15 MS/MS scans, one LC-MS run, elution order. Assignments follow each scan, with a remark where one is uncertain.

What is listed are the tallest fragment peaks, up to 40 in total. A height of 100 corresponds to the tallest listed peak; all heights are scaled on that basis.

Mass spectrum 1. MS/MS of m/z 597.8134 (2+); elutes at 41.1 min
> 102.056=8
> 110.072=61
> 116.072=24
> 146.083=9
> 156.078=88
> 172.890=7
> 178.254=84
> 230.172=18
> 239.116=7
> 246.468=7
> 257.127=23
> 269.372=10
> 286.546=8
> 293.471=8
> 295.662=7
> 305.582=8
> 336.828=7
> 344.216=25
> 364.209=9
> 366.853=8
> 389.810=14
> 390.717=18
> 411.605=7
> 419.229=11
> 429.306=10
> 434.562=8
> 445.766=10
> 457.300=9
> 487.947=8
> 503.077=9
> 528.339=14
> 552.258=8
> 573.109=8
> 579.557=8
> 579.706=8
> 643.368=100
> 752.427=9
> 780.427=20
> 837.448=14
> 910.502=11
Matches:
1) [+229.1629]-NLADHGTTH (very strong, 99%)
Modifications: a TMT 6/10/11-plex tag on the N-terminus
Organism: Desulfitobacterium hafniense
Measured neutral mass: 1193.612 Da
Labelled peaks: 156.078 = y1, 257.127 = y2, 552.258 = y5, 344.216 = b1, 457.300 = b2, 528.339 = b3, 643.368 = b4, 780.427 = b5, 390.717 = b5^2, 837.448 = b6, 419.229 = b6^2, 239.116 = y2-H2O, 429.306 = a2, 752.427 = a5, 110.072 = Imm-H, 230.172 = whole tag

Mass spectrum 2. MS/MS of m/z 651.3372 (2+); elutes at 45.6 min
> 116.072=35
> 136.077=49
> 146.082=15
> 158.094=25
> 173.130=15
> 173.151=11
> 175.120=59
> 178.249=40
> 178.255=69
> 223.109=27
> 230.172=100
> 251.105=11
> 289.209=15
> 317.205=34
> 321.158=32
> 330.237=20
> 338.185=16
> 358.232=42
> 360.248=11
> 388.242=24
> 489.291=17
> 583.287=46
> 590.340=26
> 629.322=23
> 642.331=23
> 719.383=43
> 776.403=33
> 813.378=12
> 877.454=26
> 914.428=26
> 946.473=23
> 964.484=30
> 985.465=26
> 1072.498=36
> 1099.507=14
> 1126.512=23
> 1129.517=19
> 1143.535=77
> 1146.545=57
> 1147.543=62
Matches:
1) [+229.1629]-SATTEGTSYR (very strong, 99%)
Modifications: a TMT 6/10/11-plex tag on the N-terminus
Organism: Desulfitobacterium hafniense
Measured neutral mass: 1300.660 Da
Labelled peaks: 175.120 = y1, 338.185 = y2, 583.287 = y5, 813.378 = y7, 914.428 = y8, 985.465 = y9, 317.205 = b1, 388.242 = b2, 489.291 = b3, 590.340 = b4, 719.383 = b5, 776.403 = b6, 877.454 = b7, 964.484 = b8, 158.094 = y1-NH3, 321.158 = y2-NH3, 946.473 = b8-H2O, 289.209 = a1, 360.248 = a2, 642.331 = prec-H2O^2, 223.109 = internal SY-CO, 251.105 = internal SY, 136.077 = Imm-Y, 230.172 = whole tag

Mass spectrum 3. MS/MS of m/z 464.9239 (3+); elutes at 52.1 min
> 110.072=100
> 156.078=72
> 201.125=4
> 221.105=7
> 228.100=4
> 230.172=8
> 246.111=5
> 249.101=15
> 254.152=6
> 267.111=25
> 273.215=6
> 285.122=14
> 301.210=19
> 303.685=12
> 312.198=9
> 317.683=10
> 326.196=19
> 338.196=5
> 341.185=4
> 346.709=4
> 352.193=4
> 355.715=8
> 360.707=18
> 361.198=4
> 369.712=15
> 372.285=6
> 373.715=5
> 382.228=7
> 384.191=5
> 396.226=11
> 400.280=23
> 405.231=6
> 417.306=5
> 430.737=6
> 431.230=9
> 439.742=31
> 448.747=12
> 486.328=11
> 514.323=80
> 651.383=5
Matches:
1) [+229.1629]-AVNHSASLVEH (very strong, 99%)
Modifications: a TMT 6/10/11-plex tag on the N-terminus
Organism: Desulfitobacterium hafniense
Measured neutral mass: 1391.750 Da
Labelled peaks: 156.078 = y1, 285.122 = y2, 384.191 = y3, 301.210 = b1, 400.280 = b2, 514.323 = b3, 651.383 = b4, 326.196 = b4^2, 369.712 = b5^2, 405.231 = b6^2, 448.747 = b7^2, 267.111 = y2-H2O, 317.683 = b4-NH3^2, 360.707 = b5-H2O^2, 361.198 = b5-NH3^2, 396.226 = b6-H2O^2, 439.742 = b7-H2O^2, 273.215 = a1, 372.285 = a2, 486.328 = a3, 201.125 = internal SL, 228.100 = internal SAS-H2O, 246.111 = internal SAS, 110.072 = Imm-H, 230.172 = whole tag

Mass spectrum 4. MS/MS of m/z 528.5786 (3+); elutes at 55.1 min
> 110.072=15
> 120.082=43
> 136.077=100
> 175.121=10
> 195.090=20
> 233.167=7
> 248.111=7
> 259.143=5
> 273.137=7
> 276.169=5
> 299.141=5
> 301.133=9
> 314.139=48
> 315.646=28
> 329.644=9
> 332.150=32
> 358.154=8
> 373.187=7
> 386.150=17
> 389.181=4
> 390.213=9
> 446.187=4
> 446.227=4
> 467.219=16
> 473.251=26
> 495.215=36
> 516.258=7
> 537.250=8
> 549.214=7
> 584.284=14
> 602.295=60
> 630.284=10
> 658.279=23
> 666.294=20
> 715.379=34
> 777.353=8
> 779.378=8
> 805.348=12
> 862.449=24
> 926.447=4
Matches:
1) HGHYYFIEM[+15.9949]NTR (very strong, 99%)
Modifications: oxidation on M9
Organism: Desulfitobacterium hafniense
Measured neutral mass: 1582.714 Da
Labelled peaks: 175.121 = y1, 276.169 = y2, 390.213 = y3, 537.250 = y4, 666.294 = y5, 779.378 = y6, 926.447 = y7, 195.090 = b2, 332.150 = b3, 495.215 = b4, 248.111 = b4^2, 658.279 = b5, 329.644 = b5^2, 805.348 = b6, 259.143 = y2-NH3, 373.187 = y3-NH3, 473.251 = y4-CH4SO, 602.295 = y5-CH4SO, 715.379 = y6-CH4SO, 862.449 = y7-CH4SO, 314.139 = b3-H2O, 467.219 = a4, 630.284 = a5, 777.353 = a6, 273.137 = internal HY-CO, 301.133 = internal HY, 358.154 = internal GHY, 110.072 = Imm-H, 120.082 = Imm-F, 136.077 = Imm-Y

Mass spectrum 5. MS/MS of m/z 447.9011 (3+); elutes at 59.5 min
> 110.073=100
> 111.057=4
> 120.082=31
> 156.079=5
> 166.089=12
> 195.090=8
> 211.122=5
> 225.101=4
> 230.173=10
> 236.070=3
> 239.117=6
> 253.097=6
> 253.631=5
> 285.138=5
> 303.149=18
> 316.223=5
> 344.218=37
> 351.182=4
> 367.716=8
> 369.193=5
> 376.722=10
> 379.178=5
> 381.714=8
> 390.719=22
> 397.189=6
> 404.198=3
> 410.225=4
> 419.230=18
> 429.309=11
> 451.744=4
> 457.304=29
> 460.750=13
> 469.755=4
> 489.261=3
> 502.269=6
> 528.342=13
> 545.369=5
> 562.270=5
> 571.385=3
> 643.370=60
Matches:
1) [+229.1629]-NLADHGTTHF (very strong, 99%)
Modifications: a TMT 6/10/11-plex tag on the N-terminus
Organism: Desulfitobacterium hafniense
Measured neutral mass: 1340.681 Da
Labelled peaks: 166.089 = y1, 303.149 = y2, 404.198 = y3, 562.270 = y5, 344.218 = b1, 457.304 = b2, 528.342 = b3, 643.370 = b4, 390.719 = b5^2, 419.230 = b6^2, 469.755 = b7^2, 285.138 = y2-H2O, 381.714 = b5-H2O^2, 410.225 = b6-H2O^2, 460.750 = b7-H2O^2, 316.223 = a1, 429.309 = a2, 195.090 = internal HG, 211.122 = internal TH-CO, 225.101 = internal DH-CO, 239.117 = internal TH, 253.097 = internal DH, 397.189 = internal HGTT, 110.073 = Imm-H, 120.082 = Imm-F, 230.173 = whole tag

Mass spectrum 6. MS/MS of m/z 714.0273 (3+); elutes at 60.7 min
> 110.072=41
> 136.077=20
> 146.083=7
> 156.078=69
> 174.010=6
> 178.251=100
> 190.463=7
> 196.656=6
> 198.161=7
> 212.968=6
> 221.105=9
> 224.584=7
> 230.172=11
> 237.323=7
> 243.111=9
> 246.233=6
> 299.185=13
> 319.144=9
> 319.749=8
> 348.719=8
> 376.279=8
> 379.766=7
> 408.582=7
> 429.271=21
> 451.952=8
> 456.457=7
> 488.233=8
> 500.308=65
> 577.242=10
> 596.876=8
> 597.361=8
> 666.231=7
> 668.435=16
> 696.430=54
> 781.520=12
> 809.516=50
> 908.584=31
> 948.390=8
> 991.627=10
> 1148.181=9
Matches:
1) [+229.1629]-AQAPVIVM[+15.9949]HNQEGSNYH (strong, 90%)
2) [+229.1629]-AQAPVIVMH[+15.9949]NQEGSNYH (very weak, 10%)
Modifications: a TMT 6/10/11-plex tag on the N-terminus and oxidation on M8
Organism: Desulfitobacterium hafniense
Measured neutral mass: 2139.060 Da
Labelled peaks (top candidate): 156.078 = y1, 319.144 = y2, 577.242 = y5, 948.390 = y8, 429.271 = b2, 500.308 = b3, 597.361 = b4, 696.430 = b5, 809.516 = b6, 908.584 = b7, 991.627 = b8-CH4SO, 668.435 = a5, 781.520 = a6, 243.111 = internal NQ, 110.072 = Imm-H, 136.077 = Imm-Y, 230.172 = whole tag

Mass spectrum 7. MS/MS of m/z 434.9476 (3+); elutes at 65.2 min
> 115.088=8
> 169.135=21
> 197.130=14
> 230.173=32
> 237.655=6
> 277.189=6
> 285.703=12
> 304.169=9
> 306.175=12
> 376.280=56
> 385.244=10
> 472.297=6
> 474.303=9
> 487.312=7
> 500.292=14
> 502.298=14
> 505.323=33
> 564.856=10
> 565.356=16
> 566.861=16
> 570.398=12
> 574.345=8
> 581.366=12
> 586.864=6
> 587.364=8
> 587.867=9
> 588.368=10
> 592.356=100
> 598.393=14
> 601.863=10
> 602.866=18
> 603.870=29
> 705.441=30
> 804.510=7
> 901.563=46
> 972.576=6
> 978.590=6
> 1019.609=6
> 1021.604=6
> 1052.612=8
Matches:
1) [+229.1629]-RP[+15.9949]VISEK[+229.1629] (weak, 55%)
2) none of these (weak, 45%)
Measured neutral mass: 1301.821 Da
Labelled peaks: 376.280 = y1, 505.323 = y2, 592.356 = y3, 705.441 = y4, 804.510 = y5, 598.393 = b3, 487.312 = y2-H2O, 574.345 = y3-H2O, 581.366 = b3-NH3, 570.398 = a3, 230.173 = whole tag

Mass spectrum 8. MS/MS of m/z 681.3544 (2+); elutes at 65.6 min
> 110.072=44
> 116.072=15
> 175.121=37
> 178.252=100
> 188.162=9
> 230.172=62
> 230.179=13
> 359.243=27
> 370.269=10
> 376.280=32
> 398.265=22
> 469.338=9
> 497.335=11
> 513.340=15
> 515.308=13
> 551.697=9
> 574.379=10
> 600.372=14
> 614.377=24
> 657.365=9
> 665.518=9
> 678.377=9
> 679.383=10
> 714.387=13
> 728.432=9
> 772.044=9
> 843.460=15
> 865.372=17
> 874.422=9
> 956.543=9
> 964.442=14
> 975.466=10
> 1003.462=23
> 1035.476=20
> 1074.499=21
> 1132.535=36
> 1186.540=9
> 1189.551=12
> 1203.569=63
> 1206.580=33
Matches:
1) [+229.1629]-PAVC[+57.0215]GC[+57.0215]EALR (very strong, 99%)
Modifications: a TMT 6/10/11-plex tag on the N-terminus, carbamidomethylation on C4 and carbamidomethylation on C6
Organism: Desulfitobacterium hafniense
Measured neutral mass: 1360.694 Da
Labelled peaks: 175.121 = y1, 359.243 = y3, 865.372 = y7, 964.442 = y8, 1035.476 = y9, 398.265 = b2, 497.335 = b3, 657.365 = b4, 714.387 = b5, 874.422 = b6, 1003.462 = b7, 1074.499 = b8, 370.269 = a2, 469.338 = a3, 975.466 = a7, 230.172 = whole tag

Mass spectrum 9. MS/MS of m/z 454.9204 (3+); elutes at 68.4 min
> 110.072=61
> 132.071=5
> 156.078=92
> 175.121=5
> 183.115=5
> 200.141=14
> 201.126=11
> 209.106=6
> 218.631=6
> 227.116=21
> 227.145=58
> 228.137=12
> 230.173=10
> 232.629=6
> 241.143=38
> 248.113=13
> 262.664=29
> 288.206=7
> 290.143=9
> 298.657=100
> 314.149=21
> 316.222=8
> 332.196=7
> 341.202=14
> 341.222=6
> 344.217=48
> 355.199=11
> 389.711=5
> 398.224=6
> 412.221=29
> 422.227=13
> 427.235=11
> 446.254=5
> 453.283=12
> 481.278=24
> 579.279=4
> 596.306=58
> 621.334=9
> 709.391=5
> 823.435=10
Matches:
1) [+229.1629]-NHDINLLSAH (very strong, 99%)
Modifications: a TMT 6/10/11-plex tag on the N-terminus
Organism: Desulfitobacterium hafniense
Measured neutral mass: 1361.739 Da
Labelled peaks: 156.078 = y1, 227.116 = y2, 314.149 = y3, 427.235 = y4, 344.217 = b1, 481.278 = b2, 241.143 = b2^2, 596.306 = b3, 298.657 = b3^2, 709.391 = b4, 355.199 = b4^2, 823.435 = b5, 412.221 = b5^2, 209.106 = y2-H2O, 232.629 = b2-NH3^2, 579.279 = b3-NH3, 290.143 = b3-NH3^2, 316.222 = a1, 453.283 = a2, 183.115 = internal LS-H2O, 200.141 = internal IN-CO, 201.126 = internal LS, 228.137 = internal IN, 341.222 = internal INL, 110.072 = Imm-H, 230.173 = whole tag

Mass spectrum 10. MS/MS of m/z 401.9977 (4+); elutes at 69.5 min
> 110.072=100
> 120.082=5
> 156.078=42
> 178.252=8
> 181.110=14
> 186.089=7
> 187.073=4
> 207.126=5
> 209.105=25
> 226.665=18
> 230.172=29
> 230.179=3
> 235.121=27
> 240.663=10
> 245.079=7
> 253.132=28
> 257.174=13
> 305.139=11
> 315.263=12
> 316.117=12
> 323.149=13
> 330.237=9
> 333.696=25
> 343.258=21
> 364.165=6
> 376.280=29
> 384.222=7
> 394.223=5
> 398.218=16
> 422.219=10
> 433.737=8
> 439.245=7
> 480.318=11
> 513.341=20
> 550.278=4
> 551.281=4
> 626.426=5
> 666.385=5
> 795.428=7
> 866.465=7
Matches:
1) [+229.1629]-LHADEAIIHK[+229.1629] (very strong, 99%)
Modifications: a TMT 6/10/11-plex tag on the N-terminus and a TMT 6/10/11-plex tag on K10
Organism: Desulfitobacterium hafniense
Measured neutral mass: 1603.962 Da
Labelled peaks: 376.280 = y1, 513.341 = y2, 257.174 = y2^2, 626.426 = y3, 343.258 = b1, 480.318 = b2, 240.663 = b2^2, 666.385 = b4, 333.696 = b4^2, 795.428 = b5, 398.218 = b5^2, 866.465 = b6, 433.737 = b6^2, 315.263 = a1, 181.110 = internal HA-CO, 187.073 = internal AD, 209.105 = internal HA, 245.079 = internal DE, 316.117 = internal ADE, 110.072 = Imm-H, 230.172 = whole tag

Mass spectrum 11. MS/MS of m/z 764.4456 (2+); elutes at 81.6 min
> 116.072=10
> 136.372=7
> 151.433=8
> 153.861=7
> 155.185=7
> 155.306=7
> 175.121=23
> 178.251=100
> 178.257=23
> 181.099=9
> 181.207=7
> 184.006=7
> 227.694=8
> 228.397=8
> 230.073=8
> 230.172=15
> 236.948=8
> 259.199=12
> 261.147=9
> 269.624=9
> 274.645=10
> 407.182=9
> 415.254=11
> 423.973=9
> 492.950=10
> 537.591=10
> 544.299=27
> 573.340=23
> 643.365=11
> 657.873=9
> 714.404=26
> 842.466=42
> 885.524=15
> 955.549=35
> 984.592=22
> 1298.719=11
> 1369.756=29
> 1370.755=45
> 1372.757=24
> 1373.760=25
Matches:
1) [+229.1629]-GGAEVAQLPTLSR (very strong, 99%)
Modifications: a TMT 6/10/11-plex tag on the N-terminus
Organism: Desulfitobacterium hafniense
Measured neutral mass: 1526.877 Da
Labelled peaks: 175.121 = y1, 573.340 = y5, 885.524 = y8, 984.592 = y9, 415.254 = b3, 544.299 = b4, 643.365 = b5, 714.404 = b6, 842.466 = b7, 955.549 = b8, 259.199 = a1, 230.172 = whole tag

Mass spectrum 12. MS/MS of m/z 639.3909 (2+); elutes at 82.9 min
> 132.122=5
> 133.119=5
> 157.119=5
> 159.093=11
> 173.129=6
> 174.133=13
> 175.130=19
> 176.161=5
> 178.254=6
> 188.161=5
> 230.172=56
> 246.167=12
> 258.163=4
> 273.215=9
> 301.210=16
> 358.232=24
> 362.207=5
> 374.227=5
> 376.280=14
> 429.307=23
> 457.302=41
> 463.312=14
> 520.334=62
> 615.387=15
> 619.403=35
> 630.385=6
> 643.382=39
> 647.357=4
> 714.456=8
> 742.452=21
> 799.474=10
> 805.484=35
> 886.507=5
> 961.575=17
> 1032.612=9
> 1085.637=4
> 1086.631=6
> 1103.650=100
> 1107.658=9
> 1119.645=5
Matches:
1) [+229.1629]-AGVW[+15.9949]VGSK[+229.1629] (moderate, 70%)
2) none of these (very weak, 30%)
Measured neutral mass: 1276.767 Da
Labelled peaks: 376.280 = y1, 463.312 = y2, 520.334 = y3, 619.403 = y4, 301.210 = b1, 358.232 = b2, 457.302 = b3, 273.215 = a1, 429.307 = a3, 630.385 = prec-H2O^2, 159.093 = Imm-W, 230.172 = whole tag

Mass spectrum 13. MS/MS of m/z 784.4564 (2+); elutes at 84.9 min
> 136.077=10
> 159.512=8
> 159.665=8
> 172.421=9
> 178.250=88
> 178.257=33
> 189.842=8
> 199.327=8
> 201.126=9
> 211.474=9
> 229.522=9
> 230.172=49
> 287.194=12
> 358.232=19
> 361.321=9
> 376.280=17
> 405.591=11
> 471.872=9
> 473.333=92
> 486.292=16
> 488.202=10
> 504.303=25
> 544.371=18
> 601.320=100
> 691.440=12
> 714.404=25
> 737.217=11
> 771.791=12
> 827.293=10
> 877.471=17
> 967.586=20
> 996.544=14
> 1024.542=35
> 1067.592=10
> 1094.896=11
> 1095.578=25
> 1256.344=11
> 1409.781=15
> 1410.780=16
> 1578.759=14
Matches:
1) [+229.1629]-GAQN[+0.9840]IYFAPK[+229.1629] (very strong, 99%)
Modifications: a TMT 6/10/11-plex tag on the N-terminus, deamidation on N4 and a TMT 6/10/11-plex tag on K10
Organism: Desulfitobacterium hafniense
Measured neutral mass: 1566.898 Da
Labelled peaks: 376.280 = y1, 473.333 = y2, 544.371 = y3, 691.440 = y4, 967.586 = y6, 287.194 = b1, 358.232 = b2, 486.292 = b3, 601.320 = b4, 714.404 = b5, 877.471 = b6, 1024.542 = b7, 1095.578 = b8, 996.544 = a7, 136.077 = Imm-Y, 230.172 = whole tag

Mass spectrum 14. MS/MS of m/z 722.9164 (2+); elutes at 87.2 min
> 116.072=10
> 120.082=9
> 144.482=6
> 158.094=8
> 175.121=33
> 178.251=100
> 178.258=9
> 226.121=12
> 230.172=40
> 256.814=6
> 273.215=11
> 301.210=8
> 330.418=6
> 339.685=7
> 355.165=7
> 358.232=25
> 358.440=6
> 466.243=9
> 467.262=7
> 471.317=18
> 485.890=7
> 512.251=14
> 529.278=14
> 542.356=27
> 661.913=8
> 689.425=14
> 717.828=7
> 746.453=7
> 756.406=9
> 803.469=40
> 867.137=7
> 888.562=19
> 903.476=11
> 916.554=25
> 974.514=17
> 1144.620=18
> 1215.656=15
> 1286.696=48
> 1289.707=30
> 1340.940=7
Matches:
1) [+229.1629]-AGLAFGGIPAGQ[+0.9840]R (strong, 95%)
Modifications: a TMT 6/10/11-plex tag on the N-terminus and deamidation on Q12
Organism: Desulfitobacterium hafniense
Measured neutral mass: 1443.818 Da
Labelled peaks: 175.121 = y1, 529.278 = y5, 756.406 = y8, 903.476 = y9, 974.514 = y10, 1144.620 = y12, 301.210 = b1, 358.232 = b2, 471.317 = b3, 542.356 = b4, 689.425 = b5, 746.453 = b6, 803.469 = b7, 916.554 = b8, 158.094 = y1-NH3, 512.251 = y5-NH3, 273.215 = a1, 888.562 = a8, 226.121 = internal PAG, 355.165 = internal PAGQ[+0.9840], 120.082 = Imm-F, 230.172 = whole tag

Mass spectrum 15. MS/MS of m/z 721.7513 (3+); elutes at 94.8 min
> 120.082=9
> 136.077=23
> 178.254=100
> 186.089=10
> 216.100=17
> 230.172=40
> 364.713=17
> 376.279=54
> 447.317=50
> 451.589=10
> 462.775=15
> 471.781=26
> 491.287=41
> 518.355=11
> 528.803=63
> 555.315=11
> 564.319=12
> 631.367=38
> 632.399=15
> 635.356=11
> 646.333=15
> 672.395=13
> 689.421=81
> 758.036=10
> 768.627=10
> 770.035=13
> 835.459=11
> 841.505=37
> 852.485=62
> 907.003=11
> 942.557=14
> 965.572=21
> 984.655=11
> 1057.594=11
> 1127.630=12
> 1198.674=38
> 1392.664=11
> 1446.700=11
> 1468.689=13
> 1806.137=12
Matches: unknown
Measured neutral mass: 2162.232 Da

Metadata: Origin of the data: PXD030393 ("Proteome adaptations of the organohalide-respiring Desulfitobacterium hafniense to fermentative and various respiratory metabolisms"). The biological material was derived from Desulfitobacterium hafniense DCB-2. Recorded for this sample: strain: DCB-2; material: cells; extract: OFF-Gel peptide fraction; fraction: 08. The enzyme used for digestion was trypsin. The peptide ions were fragmented by HCD; the mass spectrometer was Orbitrap Fusion Lumos.